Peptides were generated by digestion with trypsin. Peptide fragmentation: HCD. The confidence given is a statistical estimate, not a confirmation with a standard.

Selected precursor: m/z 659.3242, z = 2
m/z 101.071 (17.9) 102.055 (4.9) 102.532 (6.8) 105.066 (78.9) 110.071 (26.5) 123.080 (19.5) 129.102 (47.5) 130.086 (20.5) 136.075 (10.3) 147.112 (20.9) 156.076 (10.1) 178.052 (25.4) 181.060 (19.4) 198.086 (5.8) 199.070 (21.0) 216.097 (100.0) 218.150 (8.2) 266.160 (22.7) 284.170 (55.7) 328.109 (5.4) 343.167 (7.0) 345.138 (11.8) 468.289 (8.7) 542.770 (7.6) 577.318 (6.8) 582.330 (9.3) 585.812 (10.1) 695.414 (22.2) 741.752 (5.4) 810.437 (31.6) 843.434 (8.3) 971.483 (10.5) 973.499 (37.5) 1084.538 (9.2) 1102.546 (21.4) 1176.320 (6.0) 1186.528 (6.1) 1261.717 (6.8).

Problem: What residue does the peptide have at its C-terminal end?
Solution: K, that is, lysine.

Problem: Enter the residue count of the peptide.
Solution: Residues: 11.

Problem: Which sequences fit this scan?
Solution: SQQ[+0.9840]YDLNALHK, probability 99%

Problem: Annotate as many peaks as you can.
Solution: 216.097: b2 | 284.170: y2 | 129.102: y1-H2O | 973.499: y8 | 810.437: y7 | 110.071: immonium H | 266.160: y2-H2O | 695.414: y6 | 1102.546: y9 | 199.070: b2-NH3 | 147.112: y1 | 130.086: y1-NH3 | 101.071: immonium Q | 345.138: b3 | 136.075: immonium Y | 582.330: y5 | 1084.538: y9-H2O | 468.289: y4 | 542.770: y9-H2O++ | 198.086: b2-H2O | 328.109: b3-NH3

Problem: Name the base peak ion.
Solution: m/z 216.097 is due to b2, that is, the first 2 residues (SQ), charge 1+.

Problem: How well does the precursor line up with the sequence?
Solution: The theoretical m/z is 659.3253, which gives an error of -1.7 ppm.